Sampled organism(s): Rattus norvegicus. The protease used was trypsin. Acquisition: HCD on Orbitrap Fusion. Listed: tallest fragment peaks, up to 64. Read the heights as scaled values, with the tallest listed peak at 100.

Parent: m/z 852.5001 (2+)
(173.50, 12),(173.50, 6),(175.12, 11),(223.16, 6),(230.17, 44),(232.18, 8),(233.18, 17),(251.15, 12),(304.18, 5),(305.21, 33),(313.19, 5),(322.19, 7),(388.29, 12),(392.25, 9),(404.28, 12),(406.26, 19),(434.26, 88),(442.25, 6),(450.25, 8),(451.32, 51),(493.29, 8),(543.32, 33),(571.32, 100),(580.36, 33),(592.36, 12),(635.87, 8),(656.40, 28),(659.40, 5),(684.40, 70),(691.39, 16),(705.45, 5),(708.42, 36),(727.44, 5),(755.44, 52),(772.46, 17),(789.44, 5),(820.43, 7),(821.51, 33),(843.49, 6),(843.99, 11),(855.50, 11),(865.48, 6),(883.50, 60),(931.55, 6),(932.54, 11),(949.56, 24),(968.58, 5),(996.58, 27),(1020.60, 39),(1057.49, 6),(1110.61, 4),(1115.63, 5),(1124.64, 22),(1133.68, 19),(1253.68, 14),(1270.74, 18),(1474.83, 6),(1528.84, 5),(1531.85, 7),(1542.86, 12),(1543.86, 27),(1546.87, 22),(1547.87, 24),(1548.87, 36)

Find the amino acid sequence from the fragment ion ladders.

Given a precursor m/z of 852.5001 and a charge of 2+, the neutral mass equals 1702.986 Da.

y series, read from the C-terminus, starting from water plus a proton (19.018):
y1 451.32: +432.30 = K(+304.21)
y2 580.36: +129.04 = E
y3 708.42: +128.06 = Q
y4 821.51: +113.09 = L/I
y5 949.56: +128.05 = Q
y6 1020.60: +71.04 = A
y7 1133.68: +113.08 = L/I
y8 1270.74: +137.06 = H
From the last y ion up to MH+: 433.25 = E with the terminal +304.21

b series from the N-terminal end, starting value H+ (1.007):
b1 434.26: +433.25 = E with the terminal +304.21
b2 571.32: +137.06 = H
b3 684.40: +113.08 = L/I
b4 755.44: +71.04 = A
b5 883.50: +128.06 = Q
b6 996.58: +113.08 = L/I
b7 1124.64: +128.06 = Q
b8 1253.68: +129.04 = E
MH+ less water exceeds the last b ion by 432.30, corresponding to K(+304.21)

Calculated mass 1702.986 Da; matched peptide [+304.2071]-EHLAQLQEK[+304.2071]. Telling L from I takes more than these masses.

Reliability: 0.99
Peak assignments:
int(HL-28)	223.16
int(HL)	251.15
whole tag	305.21
int(LAQ)	313.19
int(HLA)	322.19
a1	406.26
b1	434.26
b5^2+	442.25
int(HLAQ)	450.25
y1	451.32
a2	543.32
b2	571.32
y2	580.36
y8^2+	635.87
a3	656.40
b3	684.40
y3-17	691.39
y3	708.42
a4	727.44
b4	755.44
y4	821.51
parent-18^2+	843.49
parent-17^2+	843.99
a5	855.50
b5-18	865.48
b5	883.50
y5-18	931.55
y5-17	932.54
y5	949.56
a6	968.58
b6	996.58
y6	1020.60
b7	1124.64
y7	1133.68
b8	1253.68
y8	1270.74